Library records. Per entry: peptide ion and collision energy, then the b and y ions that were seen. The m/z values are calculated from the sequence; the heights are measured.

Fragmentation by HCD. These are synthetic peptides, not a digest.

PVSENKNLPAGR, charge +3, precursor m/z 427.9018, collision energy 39
<peaks>
[175.119 0.243] y1
[197.128 0.123] b2
[200.619 0.114] y4^2+
[232.140 0.067] y2
[284.160 0.064] b3
[303.178 0.167] y3
[400.230 1.000] y4
[413.203 0.051] b4
[435.251 0.022] y8^2+
[513.314 0.296] y5
[527.246 0.034] b5
[627.357 0.271] y6
[655.341 0.067] b6
[755.452 0.046] y7
[869.495 0.044] y8
</peaks>

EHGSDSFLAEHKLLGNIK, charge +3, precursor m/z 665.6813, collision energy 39
<peaks>
[147.113 0.648] y1
[260.197 0.255] y2
[267.109 1.000] b2
[324.130 0.166] b3
[374.240 0.064] y3
[431.261 0.319] y4
[461.795 0.158] y8^2+
[526.189 0.036] b5
[544.345 0.235] y5
[561.835 0.039] y10^2+
[613.221 0.131] b6
[618.377 0.040] y11^2+
[657.429 0.395] y6
[735.427 0.030] y13^2+
[760.290 0.105] b7
[785.524 0.231] y7
[864.968 0.042] y16^2+
[873.374 0.055] b8
[922.583 0.153] y8
[944.411 0.127] b9
[1051.626 0.052] y9
[1122.663 0.116] y10
[1235.747 0.038] y11
</peaks>

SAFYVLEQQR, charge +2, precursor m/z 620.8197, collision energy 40
<peaks>
[159.076 0.413] b2
[175.119 0.940] y1
[303.178 0.113] y2
[306.145 0.543] b3
[431.236 0.406] y3
[469.208 0.107] b4
[560.279 0.435] y4
[673.363 1.000] y5
[772.431 0.752] y6
[935.495 0.483] y7
[1082.563 0.079] y8
</peaks>